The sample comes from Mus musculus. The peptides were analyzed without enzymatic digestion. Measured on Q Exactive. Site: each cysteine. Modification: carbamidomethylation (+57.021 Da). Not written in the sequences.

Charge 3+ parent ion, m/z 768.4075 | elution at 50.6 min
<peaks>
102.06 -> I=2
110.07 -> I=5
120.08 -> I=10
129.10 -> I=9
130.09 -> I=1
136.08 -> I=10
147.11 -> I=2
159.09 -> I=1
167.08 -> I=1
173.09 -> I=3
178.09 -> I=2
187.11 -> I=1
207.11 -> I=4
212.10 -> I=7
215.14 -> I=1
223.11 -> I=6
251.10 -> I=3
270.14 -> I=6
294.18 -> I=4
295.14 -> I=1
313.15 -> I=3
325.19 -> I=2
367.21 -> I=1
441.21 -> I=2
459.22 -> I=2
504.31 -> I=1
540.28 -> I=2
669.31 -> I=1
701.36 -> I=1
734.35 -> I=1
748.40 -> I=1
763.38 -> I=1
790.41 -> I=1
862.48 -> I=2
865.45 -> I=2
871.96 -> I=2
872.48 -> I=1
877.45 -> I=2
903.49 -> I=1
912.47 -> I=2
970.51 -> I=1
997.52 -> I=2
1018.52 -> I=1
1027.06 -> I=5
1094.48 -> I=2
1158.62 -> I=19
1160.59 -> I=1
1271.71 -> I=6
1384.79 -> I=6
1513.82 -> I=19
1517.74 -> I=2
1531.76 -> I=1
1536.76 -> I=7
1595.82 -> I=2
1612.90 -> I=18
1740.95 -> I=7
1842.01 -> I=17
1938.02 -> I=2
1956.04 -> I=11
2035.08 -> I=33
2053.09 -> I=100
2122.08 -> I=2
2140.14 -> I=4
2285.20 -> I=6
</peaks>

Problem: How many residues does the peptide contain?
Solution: Residues: 20.

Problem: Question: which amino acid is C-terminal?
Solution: Lysine [K].

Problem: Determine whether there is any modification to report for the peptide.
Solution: No, none.

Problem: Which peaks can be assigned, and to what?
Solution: 147.11 is y_1 +K; 294.18 is y_2 +F; 504.31 is y_4 +PI; 1158.62 is y_10; 1271.71 is y_11 +L; 1384.79 is y_12 +I; 1513.82 is y_13 +E; 1612.90 is y_14 +V; 1740.95 is y_15 +Q; 1842.01 is y_16 +T; 1956.04 is y_17 +N; 2053.09 is y_18 +P; 1027.06 is y_18^2+; 2140.14 is y_19 +S; 251.10 is b_2 +YS; 129.10 is y_1-H2O; 130.09 is y_1-NH3; 862.48 is y_15-NH3^2+; 1938.02 is y_17-H2O; 2035.08 is y_18-H2O; 223.11 is a_2; 212.10 is int. PN; 295.14 is int. PNT-H2O; 313.15 is int. PNT; 441.21 is int. PNTQ; 540.28 is int. PNTQV; 669.31 is int. PNTQVE; 102.06 is imm. E; 120.08 is imm. F; 136.08 is imm. Y

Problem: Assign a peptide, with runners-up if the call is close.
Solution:
- YSPNTQVEILPQGRESPIFK (99%)

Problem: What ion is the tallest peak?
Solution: The peak at m/z 2053.09 is y_18: the last 18 residues (PNTQVEILPQGRESPIFK), charge 1+.